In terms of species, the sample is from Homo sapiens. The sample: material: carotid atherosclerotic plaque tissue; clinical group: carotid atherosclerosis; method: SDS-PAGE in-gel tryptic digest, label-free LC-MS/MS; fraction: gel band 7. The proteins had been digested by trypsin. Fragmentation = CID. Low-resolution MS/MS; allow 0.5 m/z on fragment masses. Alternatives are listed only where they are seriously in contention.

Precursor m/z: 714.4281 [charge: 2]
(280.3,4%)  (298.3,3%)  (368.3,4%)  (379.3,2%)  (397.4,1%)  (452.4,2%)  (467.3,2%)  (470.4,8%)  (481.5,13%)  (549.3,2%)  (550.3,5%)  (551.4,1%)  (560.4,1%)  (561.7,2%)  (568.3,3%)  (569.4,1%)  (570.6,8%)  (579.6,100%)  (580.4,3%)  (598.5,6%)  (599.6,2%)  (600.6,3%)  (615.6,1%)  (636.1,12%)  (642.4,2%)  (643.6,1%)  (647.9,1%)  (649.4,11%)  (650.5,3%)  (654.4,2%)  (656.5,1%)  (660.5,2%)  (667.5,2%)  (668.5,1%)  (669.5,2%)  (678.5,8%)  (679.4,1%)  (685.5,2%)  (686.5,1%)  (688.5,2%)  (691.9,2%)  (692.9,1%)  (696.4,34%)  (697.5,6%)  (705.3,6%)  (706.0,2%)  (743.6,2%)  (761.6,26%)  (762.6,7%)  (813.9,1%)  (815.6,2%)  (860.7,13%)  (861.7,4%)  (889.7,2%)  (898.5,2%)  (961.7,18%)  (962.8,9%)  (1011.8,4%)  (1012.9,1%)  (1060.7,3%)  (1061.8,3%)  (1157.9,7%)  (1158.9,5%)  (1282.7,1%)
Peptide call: [+27.9949]-EIPVTVYKPIIK
Probability: 90%
Next best: none
Modifications: formylation on the N-terminus | Formula: C69H114N14O18 | Calculated monoisotopic mass: 1426.8436 Da | Precursor mass error: -1.3 ppm | Intensity explained: 70% | Cleavages seen: 8 of 11 | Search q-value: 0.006 | Protein match: Isoform 2 of Periostin (POSTN, Q15063-2) | Residues: 663-674
Annotated peaks:
(280.3,4%) [unassigned]  (298.3,3%) [unassigned]  (368.3,4%) [b3]  (379.3,2%) [unassigned]  (397.4,1%) [unassigned]  (452.4,2%) [y4-H2O]  (467.3,2%) [b4]  (470.4,8%) [y4]  (481.5,13%) [y8 2+]  (549.3,2%) [unassigned]  (550.3,5%) [b5-H2O]  (551.4,1%) [b5-H2O iso1]  (560.4,1%) [unassigned]  (561.7,2%) [unassigned]  (568.3,3%) [b5]  (569.4,1%) [b5 iso1]  (570.6,8%) [y10-H2O 2+]  (579.6,100%) [y10 2+]  (580.4,3%) [unassigned]  (598.5,6%) [y5]  (599.6,2%) [y5 iso1]  (600.6,3%) [unassigned]  (615.6,1%) [unassigned]  (636.1,12%) [y11 2+]  (642.4,2%) [unassigned]  (643.6,1%) [unassigned]  (647.9,1%) [unassigned]  (649.4,11%) [b6-H2O]  (650.5,3%) [b6-H2O iso1]  (654.4,2%) [unassigned]  (656.5,1%) [unassigned]  (660.5,2%) [unassigned]  (667.5,2%) [unassigned]  (668.5,1%) [unassigned]  (669.5,2%) [unassigned]  (678.5,8%) [unassigned]  (679.4,1%) [unassigned]  (685.5,2%) [unassigned]  (686.5,1%) [unassigned]  (688.5,2%) [unassigned]  (691.9,2%) [unassigned]  (692.9,1%) [unassigned]  (696.4,34%) [unassigned]  (697.5,6%) [unassigned]  (705.3,6%) [unassigned]  (706.0,2%) [unassigned]  (743.6,2%) [unassigned]  (761.6,26%) [y6]  (762.6,7%) [y6 iso1]  (813.9,1%) [unassigned]  (815.6,2%) [unassigned]  (860.7,13%) [y7]  (861.7,4%) [y7 iso1]  (889.7,2%) [unassigned]  (898.5,2%) [unassigned]  (961.7,18%) [y8]  (962.8,9%) [y8 iso1]  (1011.8,4%) [unassigned]  (1012.9,1%) [unassigned]  (1060.7,3%) [y9]  (1061.8,3%) [y9 iso1]  (1157.9,7%) [y10]  (1158.9,5%) [y10 iso1]  (1282.7,1%) [unassigned]